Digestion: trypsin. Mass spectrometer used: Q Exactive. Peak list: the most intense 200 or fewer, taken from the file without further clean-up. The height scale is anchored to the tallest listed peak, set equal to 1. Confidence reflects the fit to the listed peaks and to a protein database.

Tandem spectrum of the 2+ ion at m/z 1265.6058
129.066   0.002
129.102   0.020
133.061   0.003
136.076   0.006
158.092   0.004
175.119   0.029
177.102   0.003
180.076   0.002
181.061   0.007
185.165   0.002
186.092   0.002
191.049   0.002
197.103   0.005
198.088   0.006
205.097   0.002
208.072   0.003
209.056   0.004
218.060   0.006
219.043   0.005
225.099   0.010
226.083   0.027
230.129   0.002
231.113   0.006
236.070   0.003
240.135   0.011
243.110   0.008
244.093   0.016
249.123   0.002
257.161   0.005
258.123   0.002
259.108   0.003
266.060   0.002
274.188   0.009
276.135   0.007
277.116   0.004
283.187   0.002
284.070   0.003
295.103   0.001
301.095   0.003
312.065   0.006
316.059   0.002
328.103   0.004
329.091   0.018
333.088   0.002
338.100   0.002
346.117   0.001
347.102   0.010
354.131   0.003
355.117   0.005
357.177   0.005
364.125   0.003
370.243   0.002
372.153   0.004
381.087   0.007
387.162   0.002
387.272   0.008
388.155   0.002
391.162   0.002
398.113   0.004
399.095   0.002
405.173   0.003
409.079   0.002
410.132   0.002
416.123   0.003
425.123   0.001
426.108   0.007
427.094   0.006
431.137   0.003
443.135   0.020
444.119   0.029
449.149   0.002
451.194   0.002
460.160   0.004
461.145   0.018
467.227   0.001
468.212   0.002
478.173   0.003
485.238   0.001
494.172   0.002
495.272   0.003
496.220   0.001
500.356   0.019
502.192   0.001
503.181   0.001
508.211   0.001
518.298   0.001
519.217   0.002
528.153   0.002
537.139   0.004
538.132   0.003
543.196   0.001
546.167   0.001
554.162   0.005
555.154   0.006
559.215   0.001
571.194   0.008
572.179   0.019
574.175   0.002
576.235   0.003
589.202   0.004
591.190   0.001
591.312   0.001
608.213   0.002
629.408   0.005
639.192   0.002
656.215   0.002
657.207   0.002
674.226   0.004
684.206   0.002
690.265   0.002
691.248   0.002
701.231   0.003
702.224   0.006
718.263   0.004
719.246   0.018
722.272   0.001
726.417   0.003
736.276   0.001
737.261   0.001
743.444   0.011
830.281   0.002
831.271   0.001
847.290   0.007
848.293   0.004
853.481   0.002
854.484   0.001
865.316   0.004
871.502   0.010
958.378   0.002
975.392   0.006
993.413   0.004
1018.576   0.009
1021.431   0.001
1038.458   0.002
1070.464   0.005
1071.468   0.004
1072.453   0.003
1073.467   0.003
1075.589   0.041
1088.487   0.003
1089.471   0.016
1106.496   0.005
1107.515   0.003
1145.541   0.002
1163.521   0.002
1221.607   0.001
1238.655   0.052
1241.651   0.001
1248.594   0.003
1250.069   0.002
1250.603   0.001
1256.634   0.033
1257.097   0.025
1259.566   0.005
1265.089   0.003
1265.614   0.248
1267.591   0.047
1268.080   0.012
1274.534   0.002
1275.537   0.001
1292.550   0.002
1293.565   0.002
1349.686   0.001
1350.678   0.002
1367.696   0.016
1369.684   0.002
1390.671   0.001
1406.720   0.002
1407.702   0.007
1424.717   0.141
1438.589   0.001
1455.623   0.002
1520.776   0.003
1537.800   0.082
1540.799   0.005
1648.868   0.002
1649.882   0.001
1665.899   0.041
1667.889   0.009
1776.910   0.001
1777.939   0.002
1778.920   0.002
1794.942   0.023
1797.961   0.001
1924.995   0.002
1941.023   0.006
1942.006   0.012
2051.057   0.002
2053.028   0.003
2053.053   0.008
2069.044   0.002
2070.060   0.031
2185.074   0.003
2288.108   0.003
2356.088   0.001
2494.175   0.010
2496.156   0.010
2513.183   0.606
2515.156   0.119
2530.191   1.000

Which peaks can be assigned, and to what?
175.119 -> y1; 274.188 -> y2; 387.272 -> y3; 500.356 -> y4; 743.444 -> y6; 871.502 -> y7; 1018.576 -> y8; 1075.589 -> y9; 1238.655 -> y10; 1367.696 -> y11; 1424.717 -> y12; 1537.800 -> y13; 1665.899 -> y14; 1794.942 -> y15; 1942.006 -> y16; 2070.060 -> y17; 2288.108 -> y19; 243.110 -> b2; 346.117 -> b3; 461.145 -> b4; 589.202 -> b5; 736.276 -> b6; 865.316 -> b7; 993.413 -> b8; 1106.496 -> b9; 1163.521 -> b10; 1292.550 -> b11; 1455.623 -> b12; 2356.088 -> b20; 158.092 -> y1-NH3; 257.161 -> y2-NH3; 370.243 -> y3-NH3; 726.417 -> y6-NH3; 853.481 -> y7-H2O; 1349.686 -> y11-H2O; 1350.678 -> y11-NH3; 1407.702 -> y12-NH3; 1520.776 -> y13-NH3; 1648.868 -> y14-NH3; 1924.995 -> y16-NH3; 2053.028 -> y17-NH3; 225.099 -> b2-H2O; 226.083 -> b2-NH3; 329.091 -> b3-NH3; 443.135 -> b4-H2O; 444.119 -> b4-NH3; 571.194 -> b5-H2O; 572.179 -> b5-NH3; 718.263 -> b6-H2O; 719.246 -> b6-NH3; 975.392 -> b8-H2O; 1088.487 -> b9-H2O; 1089.471 -> b9-NH3; 1438.589 -> b12-NH3; 1257.097 -> parent-NH3^2+; 1265.614 -> parent^2+; 2530.191 -> parent; 333.088 -> internal NCD; 347.102 -> internal CDQ; 357.177 -> internal NEL; 372.153 -> internal QNE; 391.162 -> internal DQF; 485.238 -> internal QNEL; 494.172 -> internal CDQF; 496.220 -> internal YGFQ; 518.298 -> internal FEKL; 519.217 -> internal FQNE; 136.076 -> immonium Y; 854.484 -> y7-H2O M+1; 1649.882 -> y14-NH3 M+1

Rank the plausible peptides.
QNCDQFEKLGEYGFQNELIVR
Assignment confidence: almost certain, 99%